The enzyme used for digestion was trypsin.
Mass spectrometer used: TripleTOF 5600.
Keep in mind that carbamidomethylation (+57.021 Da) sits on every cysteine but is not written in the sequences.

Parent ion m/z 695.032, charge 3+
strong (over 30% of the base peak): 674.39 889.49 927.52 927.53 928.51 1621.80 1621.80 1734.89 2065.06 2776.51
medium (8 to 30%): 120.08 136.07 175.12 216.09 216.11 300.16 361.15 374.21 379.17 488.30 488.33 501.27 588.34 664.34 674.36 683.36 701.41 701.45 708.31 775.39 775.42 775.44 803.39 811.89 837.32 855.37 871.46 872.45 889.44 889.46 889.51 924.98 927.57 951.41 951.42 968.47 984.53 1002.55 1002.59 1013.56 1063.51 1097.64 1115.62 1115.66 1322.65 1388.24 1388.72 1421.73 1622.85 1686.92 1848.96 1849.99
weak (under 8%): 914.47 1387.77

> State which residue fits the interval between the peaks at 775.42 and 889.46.
The gap equals 114.04 and corresponds to asparagine (N), which has a residue mass of 114.04.

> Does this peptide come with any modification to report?
No modifications to list.

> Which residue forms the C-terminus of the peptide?
That is arginine (R).

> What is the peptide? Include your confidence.
NTYGTGNFLLLNTGETIVR
ID confidence: 99%
Alternative assignments: none found

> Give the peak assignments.
120.08 [F immonium], 136.07 [Y immonium], 175.12 [y1], 361.15 [b3-H2O], 379.17 [b3], 674.39 [y6], 708.31 [b7], 775.42 [y7], 855.37 [b8], 871.46 [y8-H2O], 872.45 [y8-NH3], 889.46 [y8], 951.42 [b9-NH3], 968.47 [b9], 984.53 [y9-H2O], 1002.55 [y9], 1063.51 [b10-H2O], 1097.64 [y10-H2O], 1115.66 [y10], 1686.92 [y16-H2O], 1849.99 [y17-H2O]

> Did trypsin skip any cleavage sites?
None were missed.

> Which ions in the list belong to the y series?
y1, y6, y7, y8, y9 and y10.

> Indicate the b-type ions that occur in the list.
b3, b7, b8 and b9.